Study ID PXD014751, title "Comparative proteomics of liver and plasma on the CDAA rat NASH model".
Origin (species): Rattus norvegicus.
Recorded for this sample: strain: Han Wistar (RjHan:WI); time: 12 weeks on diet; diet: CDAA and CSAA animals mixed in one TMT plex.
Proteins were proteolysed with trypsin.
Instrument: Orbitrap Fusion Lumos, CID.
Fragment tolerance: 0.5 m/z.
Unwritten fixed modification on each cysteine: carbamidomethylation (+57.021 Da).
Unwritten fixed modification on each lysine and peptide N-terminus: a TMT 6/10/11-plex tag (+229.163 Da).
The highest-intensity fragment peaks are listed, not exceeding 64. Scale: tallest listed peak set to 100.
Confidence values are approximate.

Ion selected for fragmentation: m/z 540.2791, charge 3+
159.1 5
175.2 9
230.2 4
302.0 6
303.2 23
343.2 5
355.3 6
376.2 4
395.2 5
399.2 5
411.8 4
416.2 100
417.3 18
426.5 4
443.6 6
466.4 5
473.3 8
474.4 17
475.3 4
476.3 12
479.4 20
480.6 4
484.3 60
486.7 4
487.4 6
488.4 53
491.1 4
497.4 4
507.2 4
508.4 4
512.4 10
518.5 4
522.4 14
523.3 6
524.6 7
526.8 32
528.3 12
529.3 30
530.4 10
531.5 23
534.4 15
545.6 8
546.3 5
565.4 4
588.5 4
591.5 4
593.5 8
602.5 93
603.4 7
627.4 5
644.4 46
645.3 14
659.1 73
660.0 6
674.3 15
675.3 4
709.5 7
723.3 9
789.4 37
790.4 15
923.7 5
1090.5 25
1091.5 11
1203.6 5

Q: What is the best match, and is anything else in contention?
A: ISDEDWDIIQR [secure, 99%]

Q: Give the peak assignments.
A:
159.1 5 imm W
175.2 9 y1
230.2 4 unknown
302.0 6 unknown
303.2 23 y2
343.2 5 b1
355.3 6 unknown
376.2 4 unknown
395.2 5 b5++
399.2 5 y3-NH3
411.8 4 unknown
416.2 100 y3
417.3 18 y3 M+1
426.5 4 unknown
443.6 6 unknown
466.4 5 unknown
473.3 8 y7++
474.4 17 unknown
475.3 4 unknown
476.3 12 unknown
479.4 20 b6-H2O++
480.6 4 unknown
484.3 60 unknown
486.7 4 unknown
487.4 6 unknown
488.4 53 b6++
491.1 4 unknown
497.4 4 unknown
507.2 4 unknown
508.4 4 unknown
512.4 10 y4-NH3
518.5 4 unknown
522.4 14 unknown
523.3 6 unknown
524.6 7 unknown
526.8 32 unknown
528.3 12 b3-NH3
529.3 30 y4
530.4 10 y4 M+1
531.5 23 unknown
534.4 15 precursor-H2O+++
545.6 8 b7++
546.3 5 unknown
565.4 4 unknown
588.5 4 unknown
591.5 4 unknown
593.5 8 unknown
602.5 93 b8++
603.4 7 unknown
627.4 5 unknown
644.4 46 y5
645.3 14 y5 M+1
659.1 73 b9++
660.0 6 unknown
674.3 15 b4
675.3 4 b4 M+1
709.5 7 unknown
723.3 9 b10++
789.4 37 b5
790.4 15 b5 M+1
923.7 5 unknown
1090.5 25 b7
1091.5 11 b7 M+1
1203.6 5 b8